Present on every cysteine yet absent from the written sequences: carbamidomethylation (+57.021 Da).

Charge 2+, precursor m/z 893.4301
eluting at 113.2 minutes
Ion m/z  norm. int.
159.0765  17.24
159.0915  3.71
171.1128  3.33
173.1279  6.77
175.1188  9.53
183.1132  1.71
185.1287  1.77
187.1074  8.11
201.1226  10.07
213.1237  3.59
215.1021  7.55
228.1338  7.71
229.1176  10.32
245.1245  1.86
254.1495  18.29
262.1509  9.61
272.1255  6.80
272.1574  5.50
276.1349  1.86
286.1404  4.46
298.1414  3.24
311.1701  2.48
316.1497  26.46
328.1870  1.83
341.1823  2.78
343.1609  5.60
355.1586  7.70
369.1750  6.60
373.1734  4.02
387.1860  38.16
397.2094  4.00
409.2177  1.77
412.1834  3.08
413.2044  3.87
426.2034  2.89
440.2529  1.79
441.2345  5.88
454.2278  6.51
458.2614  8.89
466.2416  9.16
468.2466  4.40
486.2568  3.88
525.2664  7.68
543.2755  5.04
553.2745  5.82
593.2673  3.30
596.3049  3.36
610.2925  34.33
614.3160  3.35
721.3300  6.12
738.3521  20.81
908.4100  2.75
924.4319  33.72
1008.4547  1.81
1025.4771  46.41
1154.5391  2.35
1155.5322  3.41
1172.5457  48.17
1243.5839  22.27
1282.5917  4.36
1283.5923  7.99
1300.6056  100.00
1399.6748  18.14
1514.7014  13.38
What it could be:
#1 ASLDVGAFTWQGSGFSR (0.99)
Modified residues: none | Elemental formula: C80H116N22O25 | Mass error: -1.4 ppm | Observed mass: 1784.846 Da
Peak identities: b2 159.0765, imm. W 159.0915, internal SL-CO 173.1279, y1 175.1188, internal SL-H2O 183.1132, internal DV-CO 187.1074, internal SL 201.1226, internal DV 215.1021, internal VGA 228.1338, internal LD 229.1176, y2-NH3 245.1245, b3-H2O 254.1495, y2 262.1509, internal DVG 272.1255, b3 272.1574, internal GAF 276.1349, internal SLD-H2O 298.1414, internal SLD 316.1497, internal LDV 328.1870, internal DVGA 343.1609, b4-H2O 369.1750, b4 387.1860, y3 409.2177, a5 458.2614, y4 466.2416, b5-H2O 468.2466, b5 486.2568, b6-H2O 525.2664, b6 543.2755, y5 553.2745, y6-NH3 593.2673, b7-H2O 596.3049, y6 610.2925, b7 614.3160, y7-NH3 721.3300, y7 738.3521, y8 924.4319, y9-NH3 1008.4547, y9 1025.4771, y10-H2O 1154.5391, y10-NH3 1155.5322, y10 1172.5457, y11 1243.5839, y12-H2O 1282.5917, y12-NH3 1283.5923, y12 1300.6056, y13 1399.6748, y14 1514.7014

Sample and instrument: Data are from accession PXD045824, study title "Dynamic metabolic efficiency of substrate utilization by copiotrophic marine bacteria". The study's record names Alteromonas macleodii and Ruegeria pomeroyi DSS-3. Sample conditions: strain: DSS-3; material: cells; medium: acetate. The proteins underwent trypsin digestion. Recorded on Orbitrap Fusion.